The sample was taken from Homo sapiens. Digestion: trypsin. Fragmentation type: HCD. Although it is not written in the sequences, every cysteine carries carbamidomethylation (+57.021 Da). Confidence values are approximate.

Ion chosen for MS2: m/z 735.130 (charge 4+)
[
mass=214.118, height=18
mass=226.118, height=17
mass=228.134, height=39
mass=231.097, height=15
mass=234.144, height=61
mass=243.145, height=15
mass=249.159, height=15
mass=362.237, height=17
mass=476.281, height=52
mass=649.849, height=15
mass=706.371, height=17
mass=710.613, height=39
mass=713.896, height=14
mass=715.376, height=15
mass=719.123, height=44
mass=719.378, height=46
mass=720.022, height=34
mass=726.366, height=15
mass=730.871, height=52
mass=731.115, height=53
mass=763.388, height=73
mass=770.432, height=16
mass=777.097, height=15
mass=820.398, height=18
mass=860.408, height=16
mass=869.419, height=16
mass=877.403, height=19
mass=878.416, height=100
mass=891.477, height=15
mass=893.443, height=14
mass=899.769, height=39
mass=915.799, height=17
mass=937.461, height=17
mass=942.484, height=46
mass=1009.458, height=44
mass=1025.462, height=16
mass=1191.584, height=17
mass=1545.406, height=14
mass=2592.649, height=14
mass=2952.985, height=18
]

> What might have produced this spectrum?
KLNVTEQEKIDKLM[Oxidation]IEMDGTENKSK
P(correct): 90%
Could also be: KLNVTEQEKIDKLMIEM[Oxidation]DGTENKSK - 10%
The site of the modification is ambiguous.

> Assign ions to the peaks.
214.12	NV internal
228.13	LN internal
231.10	TE internal
234.14	y2
243.15	NK internal
362.24	y3
476.28	y4
649.85	b11(2+)
706.37	y6
713.90	b12(2+)
719.12	precursor-CH4SO(4+)
719.38	precursor-CH4SO(4+)+i
730.87	precursor-NH3(4+)
731.12	precursor-NH3(4+)+i
763.39	y7
770.43	b13(2+)
820.40	y14(2+)
860.41	y8-H2O
878.42	y8
942.48	b8
1009.46	y9
1191.58	y20(2+)

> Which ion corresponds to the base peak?
m/z 878.416 is due to y8, that is, the last 8 residues (DGTENKSK), charge 1+.

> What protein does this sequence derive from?
Alpha-enolase (ENO1, P06733), residues 81 to 105.

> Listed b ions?
b8, b11, b12 and b13.

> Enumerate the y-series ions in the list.
y2, y3, y4, y6, y7, y8, y9, y14 and y20.